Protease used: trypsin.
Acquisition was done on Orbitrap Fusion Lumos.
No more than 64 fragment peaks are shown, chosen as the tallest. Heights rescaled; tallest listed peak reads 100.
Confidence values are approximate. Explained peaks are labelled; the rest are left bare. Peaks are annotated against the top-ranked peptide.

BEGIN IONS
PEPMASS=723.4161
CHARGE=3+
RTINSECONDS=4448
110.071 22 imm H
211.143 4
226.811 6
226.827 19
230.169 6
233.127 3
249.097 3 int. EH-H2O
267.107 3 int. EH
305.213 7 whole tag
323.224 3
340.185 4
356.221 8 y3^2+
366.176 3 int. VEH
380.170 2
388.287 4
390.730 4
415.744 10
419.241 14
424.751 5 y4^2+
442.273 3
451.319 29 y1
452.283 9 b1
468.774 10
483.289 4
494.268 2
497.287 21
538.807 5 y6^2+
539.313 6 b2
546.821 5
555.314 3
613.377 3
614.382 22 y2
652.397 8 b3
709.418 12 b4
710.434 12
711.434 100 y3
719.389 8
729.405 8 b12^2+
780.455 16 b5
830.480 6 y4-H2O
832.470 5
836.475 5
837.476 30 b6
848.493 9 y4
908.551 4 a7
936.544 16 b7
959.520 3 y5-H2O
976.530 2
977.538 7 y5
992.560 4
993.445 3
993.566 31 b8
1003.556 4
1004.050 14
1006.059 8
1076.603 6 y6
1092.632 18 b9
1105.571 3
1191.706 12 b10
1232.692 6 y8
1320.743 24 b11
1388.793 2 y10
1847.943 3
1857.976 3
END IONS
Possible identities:
1) (tmtpro)-FSLGAGVGVVEHPYK(tmtpro) 99%
Modifications: a TMTpro tag on the N-terminus and a TMTpro tag on K15; Formula: C89[13C]14H160N20[15N]4O26; Precursor mass error: -1.0 ppm; Bond coverage: 14 of 14; Observed mass: 2167.226 Da